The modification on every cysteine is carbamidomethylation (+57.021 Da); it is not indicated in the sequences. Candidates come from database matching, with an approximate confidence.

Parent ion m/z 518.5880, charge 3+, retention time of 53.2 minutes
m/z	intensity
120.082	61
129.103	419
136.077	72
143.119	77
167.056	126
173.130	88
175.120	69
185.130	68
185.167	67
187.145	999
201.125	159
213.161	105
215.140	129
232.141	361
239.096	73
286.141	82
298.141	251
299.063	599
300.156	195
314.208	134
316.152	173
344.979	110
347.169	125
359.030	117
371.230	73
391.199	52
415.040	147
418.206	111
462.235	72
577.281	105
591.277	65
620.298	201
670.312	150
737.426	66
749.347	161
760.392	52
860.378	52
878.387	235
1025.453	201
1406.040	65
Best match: TLGEKFEETTADGR
Reliability: 99%
Mods: none; Theoretical neutral mass: 1552.7369 Da; Mass error: +3.4 ppm; Explained intensity: 50%; Backbone bonds with an ion: 10 of 13; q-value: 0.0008; Precursor neutral mass: 1552.742 Da; Order not shown by the fragments: T1-L2, G3-E4
Peak labels: 175.120 y1+; 232.141 y2+; 347.169 y3+; 418.206 y4+; 620.298 y6+; 749.347 y7+; 878.387 y8+; 1025.453 y9+; 577.281 y10++; 670.312 y12++; 215.140 b2+; 860.378 y8-H2O+; 187.145 a2+; 300.156 int. LGE; 462.235 int. GEKF; 120.082 imm(F)

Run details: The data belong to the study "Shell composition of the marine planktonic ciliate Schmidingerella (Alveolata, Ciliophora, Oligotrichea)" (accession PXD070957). The sample: organism: Schmidingerella; strain: SPMC 176; material: shells; medium: artificial seawater with f/2 medium, fed Heterocapsa triquetra and Isochrysis galbana; extract: proteinase K then trypsin digest. Enzymatic digestion was performed using trypsin. Spectra were acquired by HCD fragmentation; the instrument was Q Exactive.